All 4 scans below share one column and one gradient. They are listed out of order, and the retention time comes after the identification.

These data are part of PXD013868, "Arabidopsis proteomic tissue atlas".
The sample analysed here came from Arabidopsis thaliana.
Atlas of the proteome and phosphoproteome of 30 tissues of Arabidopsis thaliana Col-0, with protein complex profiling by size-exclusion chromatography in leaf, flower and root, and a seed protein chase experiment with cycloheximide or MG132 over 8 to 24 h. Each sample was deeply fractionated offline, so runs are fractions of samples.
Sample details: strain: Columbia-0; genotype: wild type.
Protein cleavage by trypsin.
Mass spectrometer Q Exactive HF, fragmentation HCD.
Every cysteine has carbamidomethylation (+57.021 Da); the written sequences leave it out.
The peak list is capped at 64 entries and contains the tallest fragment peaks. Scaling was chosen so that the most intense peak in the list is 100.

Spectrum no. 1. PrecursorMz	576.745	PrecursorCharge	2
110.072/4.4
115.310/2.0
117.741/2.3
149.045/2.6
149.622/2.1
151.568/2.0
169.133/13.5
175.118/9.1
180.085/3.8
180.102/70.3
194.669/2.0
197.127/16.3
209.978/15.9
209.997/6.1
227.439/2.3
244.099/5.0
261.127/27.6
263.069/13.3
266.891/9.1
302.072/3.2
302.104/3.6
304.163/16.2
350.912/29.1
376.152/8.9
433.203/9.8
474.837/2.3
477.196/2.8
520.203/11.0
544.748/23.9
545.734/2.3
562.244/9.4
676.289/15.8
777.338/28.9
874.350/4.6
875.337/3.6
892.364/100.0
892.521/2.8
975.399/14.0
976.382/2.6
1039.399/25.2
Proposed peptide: IM[Oxidation]DTNEEER
Certainty: 99%
Other contenders: -
What each peak is: 175.118 is y1+ +R; 304.163 is y2+ +E; 433.203 is y3+ +E; 562.244 is y4+ +E; 676.289 is y5+ +N; 777.338 is y6+ +T; 892.364 is y7+ +D; 1039.399 is y8+ +M[Oxidation]; 520.203 is y8++; 261.127 is b2+ +IM[Oxidation]; 376.152 is b3+ +D; 477.196 is b4+ +T; 874.350 is y7-H2O+; 875.337 is y7-NH3+; 975.399 is y8-CH4SO+; 197.127 is b2-CH4SO+; 544.748 is parent-CH4SO++; 263.069 is internal M[Oxidation]D
RT (min): 19.6

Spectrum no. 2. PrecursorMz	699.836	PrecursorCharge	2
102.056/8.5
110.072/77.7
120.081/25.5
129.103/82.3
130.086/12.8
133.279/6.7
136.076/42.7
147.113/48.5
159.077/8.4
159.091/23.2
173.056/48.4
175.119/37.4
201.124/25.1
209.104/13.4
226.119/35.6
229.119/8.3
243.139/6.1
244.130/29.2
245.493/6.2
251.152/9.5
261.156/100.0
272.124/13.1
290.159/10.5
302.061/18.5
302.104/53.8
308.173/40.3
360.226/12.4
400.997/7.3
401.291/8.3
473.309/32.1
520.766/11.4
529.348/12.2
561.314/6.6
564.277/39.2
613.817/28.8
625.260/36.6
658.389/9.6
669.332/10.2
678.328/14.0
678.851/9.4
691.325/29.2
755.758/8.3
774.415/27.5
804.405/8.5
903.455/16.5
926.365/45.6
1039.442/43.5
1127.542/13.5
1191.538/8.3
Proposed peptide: [Carbamyl]-EVSHEWDLVNK
Certainty: 90%
Other contenders: -
What each peak is: 147.113 is y1+ +K; 261.156 is y2+ +N; 360.226 is y3+ +V; 473.309 is y4+ +L; 774.415 is y6+ +WD; 903.455 is y7+ +E; 520.766 is y8++ +H; 1127.542 is y9+ +S; 564.277 is y9++; 613.817 is y10++ +V; 173.056 is b1+ +[Carbamyl]-E; 272.124 is b2+ +V; 625.260 is b5+ +SHE; 926.365 is b7+ +WD; 1039.442 is b8+ +L; 129.103 is y1-H2O+; 130.086 is y1-NH3+; 244.130 is a2+; 691.325 is parent-NH3++; 201.124 is internal DL-CO; 229.119 is internal DL; 102.056 is immonium E; 110.072 is immonium H; 159.091 is immonium W
RT (min): 73.0

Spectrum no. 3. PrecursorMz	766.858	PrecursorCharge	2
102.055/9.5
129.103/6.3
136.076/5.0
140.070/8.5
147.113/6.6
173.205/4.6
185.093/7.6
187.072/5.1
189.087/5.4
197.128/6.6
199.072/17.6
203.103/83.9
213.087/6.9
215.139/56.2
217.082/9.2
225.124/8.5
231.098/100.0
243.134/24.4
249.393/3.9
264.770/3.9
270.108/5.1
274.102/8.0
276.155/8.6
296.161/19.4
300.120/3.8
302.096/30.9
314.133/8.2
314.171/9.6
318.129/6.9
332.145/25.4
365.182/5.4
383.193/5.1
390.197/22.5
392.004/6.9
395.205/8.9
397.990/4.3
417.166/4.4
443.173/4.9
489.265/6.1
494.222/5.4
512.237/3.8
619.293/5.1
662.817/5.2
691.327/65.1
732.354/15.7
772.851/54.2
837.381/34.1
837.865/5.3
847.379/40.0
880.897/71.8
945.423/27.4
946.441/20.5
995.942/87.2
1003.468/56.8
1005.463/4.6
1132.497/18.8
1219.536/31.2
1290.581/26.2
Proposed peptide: EIASEGVN[Deamidated]DQVNEK
Certainty: 98%
Other contenders: -
What each peak is: 147.113 is y1+ +K; 276.155 is y2+ +E; 390.197 is y3+ +N; 489.265 is y4+ +V; 732.354 is y6+ +DQ; 847.379 is y7+ +N[Deamidated]; 946.441 is y8+ +V; 1003.468 is y9+ +G; 1132.497 is y10+ +E; 1219.536 is y11+ +S; 1290.581 is y12+ +A; 243.134 is b2+ +EI; 314.171 is b3+ +A; 129.103 is y1-H2O+; 225.124 is b2-H2O+; 296.161 is b3-H2O+; 383.193 is b4-H2O+; 512.237 is b5-H2O+; 102.055 is a1+; 215.139 is a2+; 274.102 is internal SEG
RT (min): 38.6

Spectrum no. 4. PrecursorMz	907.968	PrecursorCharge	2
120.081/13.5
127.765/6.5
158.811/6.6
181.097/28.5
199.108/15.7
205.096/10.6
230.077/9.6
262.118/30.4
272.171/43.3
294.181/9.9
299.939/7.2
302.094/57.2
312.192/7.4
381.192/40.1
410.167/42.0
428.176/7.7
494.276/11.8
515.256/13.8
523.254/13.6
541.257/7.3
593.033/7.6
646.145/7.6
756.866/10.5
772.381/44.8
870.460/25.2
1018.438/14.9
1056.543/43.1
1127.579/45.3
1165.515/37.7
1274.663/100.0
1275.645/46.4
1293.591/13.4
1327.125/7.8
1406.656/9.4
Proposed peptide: NDPTIFAWELINEPR
Certainty: 90%
Other contenders: -
What each peak is: 272.171 is y2+ +PR; 515.256 is y4+ +NE; 870.460 is y7+ +ELI; 1056.543 is y8+ +W; 1127.579 is y9+ +A; 230.077 is b2+ +ND; 428.176 is b4+ +PT; 541.257 is b5+ +I; 410.167 is b4-H2O+; 523.254 is b5-H2O+; 181.097 is internal PT-H2O; 199.108 is internal PT; 294.181 is internal PTI-H2O; 312.192 is internal PTI; 120.081 is immonium F
RT (min): 110.5